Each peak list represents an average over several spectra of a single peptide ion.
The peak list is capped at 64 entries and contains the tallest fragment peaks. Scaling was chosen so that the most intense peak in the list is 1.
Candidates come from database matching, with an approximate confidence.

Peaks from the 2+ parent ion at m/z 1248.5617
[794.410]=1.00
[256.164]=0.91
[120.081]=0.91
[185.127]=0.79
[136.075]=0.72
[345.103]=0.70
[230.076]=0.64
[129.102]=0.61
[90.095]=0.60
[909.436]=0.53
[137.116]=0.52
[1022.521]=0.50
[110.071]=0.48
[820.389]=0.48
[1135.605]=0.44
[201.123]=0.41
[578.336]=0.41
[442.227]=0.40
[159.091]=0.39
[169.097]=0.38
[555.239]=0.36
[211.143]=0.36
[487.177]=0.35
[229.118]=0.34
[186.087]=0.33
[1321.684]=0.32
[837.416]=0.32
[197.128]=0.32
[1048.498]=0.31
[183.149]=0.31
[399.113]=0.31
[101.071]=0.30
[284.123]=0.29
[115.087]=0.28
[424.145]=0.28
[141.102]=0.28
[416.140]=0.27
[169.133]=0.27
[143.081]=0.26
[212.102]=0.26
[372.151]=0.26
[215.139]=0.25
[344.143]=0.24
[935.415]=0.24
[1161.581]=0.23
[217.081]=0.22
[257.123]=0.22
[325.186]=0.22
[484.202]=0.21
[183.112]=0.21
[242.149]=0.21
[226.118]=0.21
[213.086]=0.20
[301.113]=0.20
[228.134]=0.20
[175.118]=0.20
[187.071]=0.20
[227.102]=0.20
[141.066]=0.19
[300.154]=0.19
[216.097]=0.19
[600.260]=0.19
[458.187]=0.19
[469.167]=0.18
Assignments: b2 +AA at 143.08; b3 +N at 257.12; b4 +D at 372.15; y4-H2O at 458.19; a2 at 115.09; immonium F at 120.08; immonium W at 159.09
Proposed peptide: AANDD[Carboxy]LLNSFWLLDSEK[Carboxy]GEAR[Carboxy] [possible, 60%]; or something unlisted [possible, 40%]

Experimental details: Material from Escherichia coli was analysed. Peptides were fragmented with HCD.